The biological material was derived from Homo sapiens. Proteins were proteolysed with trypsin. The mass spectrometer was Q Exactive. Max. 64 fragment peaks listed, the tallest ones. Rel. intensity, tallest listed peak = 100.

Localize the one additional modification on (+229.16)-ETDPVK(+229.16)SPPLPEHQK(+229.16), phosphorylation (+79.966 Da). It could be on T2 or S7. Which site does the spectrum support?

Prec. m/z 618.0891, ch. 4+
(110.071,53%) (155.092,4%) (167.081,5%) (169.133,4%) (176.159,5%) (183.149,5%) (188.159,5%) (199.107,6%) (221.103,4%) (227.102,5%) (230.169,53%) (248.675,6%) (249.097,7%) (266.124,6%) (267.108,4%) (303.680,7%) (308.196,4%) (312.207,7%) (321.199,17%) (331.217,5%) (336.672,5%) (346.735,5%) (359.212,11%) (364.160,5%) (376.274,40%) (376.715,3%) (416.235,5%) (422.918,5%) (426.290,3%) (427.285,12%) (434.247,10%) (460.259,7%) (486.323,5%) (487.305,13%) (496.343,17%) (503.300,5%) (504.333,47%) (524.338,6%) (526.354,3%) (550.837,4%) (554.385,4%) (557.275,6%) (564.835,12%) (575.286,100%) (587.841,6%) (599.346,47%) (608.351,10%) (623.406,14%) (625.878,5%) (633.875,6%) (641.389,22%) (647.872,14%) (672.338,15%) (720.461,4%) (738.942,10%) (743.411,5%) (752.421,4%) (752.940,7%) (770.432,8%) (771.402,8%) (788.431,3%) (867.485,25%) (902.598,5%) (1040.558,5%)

S7 fits b6++ at 564.835, b3 at 575.286 and b4 at 672.338; the alternative, T2, fails to. The peptide is (+229.16)-ETDPVK(+229.16)S(+79.97)PPLPEHQK(+229.16), with the modification on S7.

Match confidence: 99%
Peak labels: 110.071: H immonium | 199.107: int(PE-CO) | 227.102: int(PE) | 230.169: whole tag | 249.097: int(EH-H2O) | 266.124: int(HQ) | 267.108: int(EH) | 308.196: int(PPL) | 321.199: y3++ | 331.217: a1 | 359.212: b1 | 364.160: int(PEH) | 376.274: y1 | 376.715: y4-H2O++ | 434.247: y5++ | 460.259: b2 | 486.323: y2-H2O | 487.305: y2-NH3 | 504.333: y2 | 554.385: int(PVK(+229.16)) | 557.275: b3-H2O | 564.835: b6++ | 575.286: b3 | 587.841: y8++ | 599.346: b7-H3PO4++ | 641.389: y3 | 647.872: b8-H3PO4++ | 672.338: b4 | 743.411: a5 | 752.421: y4-H2O | 752.940: b10-H3PO4++ | 770.432: y4 | 771.402: b5 | 867.485: y5